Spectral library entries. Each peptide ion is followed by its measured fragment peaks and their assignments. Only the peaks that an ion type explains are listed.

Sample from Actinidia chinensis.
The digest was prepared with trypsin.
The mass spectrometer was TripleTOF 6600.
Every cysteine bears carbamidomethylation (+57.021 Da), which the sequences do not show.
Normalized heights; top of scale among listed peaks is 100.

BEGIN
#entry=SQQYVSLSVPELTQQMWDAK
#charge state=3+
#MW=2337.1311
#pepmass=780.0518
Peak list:
{129.102, 28} = y1-H2O
{199.075, 21} = b2-NH3
{216.095, 35} = b2
{333.176, 35} = y3
{340.188, 21} = int PEL
{344.157, 42} = b3
{507.220, 47} = b4
{519.251, 42} = y4
{650.299, 54} = y5
{673.832, 35} = y11++
{675.314, 100} = b6-H2O
{778.364, 29} = y6
{806.408, 41} = b7
{858.420, 42} = y15-NH3++
{875.423, 28} = b8-H2O
{876.411, 22} = b8-NH3
{893.432, 28} = b8
{1346.644, 64} = y11
{1347.639, 78} = y11 M+1
{1347.649, 71} = y11 M+1
{1414.696, 21} = b13-H2O
END
Match confidence: 99%

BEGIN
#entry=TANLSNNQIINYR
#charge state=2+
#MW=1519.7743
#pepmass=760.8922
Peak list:
{136.076, 2} = imm(Y)
{145.096, 4} = a2
{173.092, 6} = b2
{175.121, 9} = y1
{259.137, 2} = a3
{287.137, 26} = b3
{338.183, 10} = y2
{372.223, 6} = a4
{383.199, 3} = b4-NH3
{400.222, 4} = b4
{452.224, 36} = y3
{469.232, 3} = b5-H2O
{487.248, 4} = b5
{565.305, 27} = y4
{617.830, 4} = y10++
{674.854, 6} = y11++
{678.391, 18} = y5
{698.308, 4} = b7-NH3
{751.899, 5} = prec-H2O++
{752.380, 13} = prec-NH3++
{806.452, 13} = y6
{843.392, 5} = b8
{920.484, 21} = y7
{939.455, 9} = b9-NH3
{956.480, 6} = b9
{1017.509, 6} = y8-NH3
{1034.537, 50} = y8
{1052.517, 2} = b10-NH3
{1069.566, 5} = b10
{1103.568, 3} = y9-H2O
{1104.543, 10} = y9-NH3
{1121.572, 100} = y9
{1216.640, 2} = y10-H2O
{1234.640, 9} = y10
{1328.650, 2} = b12-H2O
{1348.695, 4} = y11
{1520.785, 12} = prec
END
Match confidence: 99%

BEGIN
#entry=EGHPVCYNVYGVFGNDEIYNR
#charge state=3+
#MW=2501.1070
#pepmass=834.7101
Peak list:
{120.081, 16} = imm(F)
{136.076, 33} = imm(Y)
{175.121, 3} = y1
{289.165, 4} = y2
{304.166, 3} = int GVF
{320.161, 6} = int VYG
{452.226, 20} = y3
{470.686, 4} = b8-NH3++
{479.201, 13} = b8++
{520.242, 2} = b5
{555.746, 2} = y9-NH3++
{565.307, 9} = y4
{610.263, 3} = b10++
{630.262, 4} = b11-NH3++
{634.263, 2} = int PVCYN
{638.777, 16} = b11++
{662.265, 3} = b6-H2O
{680.290, 4} = b6
{694.346, 10} = y5
{809.377, 11} = y6
{843.354, 5} = b7
{923.434, 17} = y7
{939.371, 4} = b8-H2O
{957.385, 22} = b8
{963.419, 10} = y8-NH3
{980.445, 75} = y8
{1038.454, 5} = b9-H2O
{1039.440, 6} = b9-NH3
{1056.456, 49} = b9
{1110.488, 6} = y9-NH3
{1127.516, 100} = y9
{1219.535, 15} = b10
{1226.559, 7} = y10
{1248.557, 2} = a11
{1258.542, 4} = b11-H2O
{1266.586, 3} = y11-NH3
{1276.540, 29} = b11
{1283.609, 28} = y11
{1357.585, 3} = b12-H2O
{1375.610, 21} = b12
{1446.658, 2} = y12
END
Match confidence: 99%

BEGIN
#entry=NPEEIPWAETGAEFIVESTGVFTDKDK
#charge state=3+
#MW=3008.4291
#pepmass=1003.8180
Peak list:
{102.056, 4} = imm(E)
{201.089, 2} = int AE
{212.103, 10} = b2
{213.161, 2} = int IV
{243.133, 2} = int EI
{284.141, 3} = int PW
{324.116, 4} = b3-NH3
{341.144, 9} = b3
{356.148, 4} = int PEE
{442.193, 3} = a4
{452.176, 6} = b4-H2O
{453.168, 7} = b4-NH3
{469.230, 3} = int PEEI
{470.186, 36} = b4
{566.248, 6} = b5-NH3
{583.269, 25} = b5
{663.338, 3} = y12++
{753.372, 7} = y6
{909.470, 6} = y8
{937.450, 3} = b8
{1097.531, 4} = y10
{1165.540, 3} = y21++
{1205.078, 3} = y22-H2O++
{1226.597, 10} = y11
{1325.662, 12} = y12
{1335.173, 6} = y24++
{1420.708, 1} = y13-H2O
{1424.640, 4} = b13
{1438.739, 4} = y13
{2427.165, 100} = y22
{2540.260, 13} = y23
{2895.396, 2} = y26
END
Match confidence: 99%